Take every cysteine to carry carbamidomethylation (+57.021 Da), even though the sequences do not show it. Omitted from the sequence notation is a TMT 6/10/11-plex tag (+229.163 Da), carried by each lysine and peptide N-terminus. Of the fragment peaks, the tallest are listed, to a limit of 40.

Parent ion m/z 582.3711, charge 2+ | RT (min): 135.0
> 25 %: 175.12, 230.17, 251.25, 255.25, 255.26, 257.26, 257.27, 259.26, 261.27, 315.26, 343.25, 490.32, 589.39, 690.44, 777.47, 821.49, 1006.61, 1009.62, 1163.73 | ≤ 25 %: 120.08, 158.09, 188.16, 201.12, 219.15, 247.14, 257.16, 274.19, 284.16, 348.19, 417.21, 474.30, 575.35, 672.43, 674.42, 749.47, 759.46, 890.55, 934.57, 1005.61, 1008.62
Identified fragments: y1 +R = 175.12; y2 +V = 274.19; y4 +SL = 474.30; y5 +T = 575.35; y6 +V = 674.42; y7 +F = 821.49; b1 +I = 343.25; b2 +F = 490.32; b3 +V = 589.39; b4 +T = 690.44; b5 +S = 777.47; b6 +L = 890.55; y1-NH3 = 158.09; y2-NH3 = 257.16; b4-H2O = 672.43; b5-H2O = 759.46; a1 = 315.26; a5 = 749.47; precursor = 1163.73; int FVT = 348.19; imm F = 120.08; cleaved tag = 230.17
Match: IFVTSLVR, confident
Chemical formula: C52[13C]4H95N12[15N]O13; Calculated monoisotopic mass: 1162.7277 Da; Precursor mass error: -0.0 ppm; Bond coverage: 7 of 7; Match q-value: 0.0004; Protein: Vitellogenin domain-containing protein (MGAL_10B076141, A0A8B6HLJ4); Taxon: Mytilus galloprovincialis; Residues whose order the peaks leave open: none

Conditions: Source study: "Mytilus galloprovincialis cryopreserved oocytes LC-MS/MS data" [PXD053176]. The specimen is from Mytilus galloprovincialis. The sample: material: oocytes; multiplexed conditions: seawater control, DMSO 1.5 M, ethylene glycol 1.5 M, each cryoprotectant with flash freezing or monitored slow freezing; fraction: 8. For digestion, trypsin was used. Acquired on LTQ Orbitrap Elite.